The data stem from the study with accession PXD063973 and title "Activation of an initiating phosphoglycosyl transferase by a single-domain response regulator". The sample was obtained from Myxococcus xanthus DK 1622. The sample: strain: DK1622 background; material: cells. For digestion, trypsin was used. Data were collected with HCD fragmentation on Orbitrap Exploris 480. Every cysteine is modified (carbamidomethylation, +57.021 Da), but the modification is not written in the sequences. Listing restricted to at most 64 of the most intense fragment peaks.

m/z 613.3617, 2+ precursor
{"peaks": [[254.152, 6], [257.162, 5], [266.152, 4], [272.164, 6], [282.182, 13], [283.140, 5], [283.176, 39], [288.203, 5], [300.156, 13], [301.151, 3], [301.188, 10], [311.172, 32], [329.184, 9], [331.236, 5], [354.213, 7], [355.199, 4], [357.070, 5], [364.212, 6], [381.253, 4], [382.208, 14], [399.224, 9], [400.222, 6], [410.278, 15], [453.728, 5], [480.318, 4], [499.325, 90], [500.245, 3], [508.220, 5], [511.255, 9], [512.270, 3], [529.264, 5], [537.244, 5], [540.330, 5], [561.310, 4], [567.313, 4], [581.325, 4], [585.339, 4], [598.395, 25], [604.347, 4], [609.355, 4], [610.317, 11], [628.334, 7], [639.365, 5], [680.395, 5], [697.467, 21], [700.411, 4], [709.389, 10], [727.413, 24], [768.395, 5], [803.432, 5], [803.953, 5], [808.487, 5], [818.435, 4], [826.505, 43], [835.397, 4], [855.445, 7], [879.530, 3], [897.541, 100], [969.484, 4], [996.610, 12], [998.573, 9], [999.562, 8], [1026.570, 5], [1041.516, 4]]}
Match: AGTVAEVVPALKA
ID confidence: 0.99
Mass error: +0.9 ppm
Explained intensity: 70%
Backbone bonds with an ion: 7 of 12
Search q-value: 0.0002
Termini: one end was not made by the enzyme
Peaks accounted for: y9 at 897.541 | y5 at 499.325 | y8 at 826.505 | b4-H2O at 311.172 | y6 at 598.395 | b8 at 727.413 | y7 at 697.467 | int. PALK at 410.278 | b5-H2O at 382.208 | int. PAL at 282.182 | int. VAE at 300.156 | y10 at 996.610 | b7-H2O at 610.317 | a4 at 301.188 | b8-H2O at 709.389 | b4 at 329.184 | int. VAEV at 399.224 | b6-H2O at 511.255 | b7 at 628.334 | b5 at 400.222 | y11-H2O++ at 540.330 | y8-H2O at 808.487 | y3 at 331.236 | b6 at 529.264 | int. VPAL at 381.253 | y9-H2O at 879.530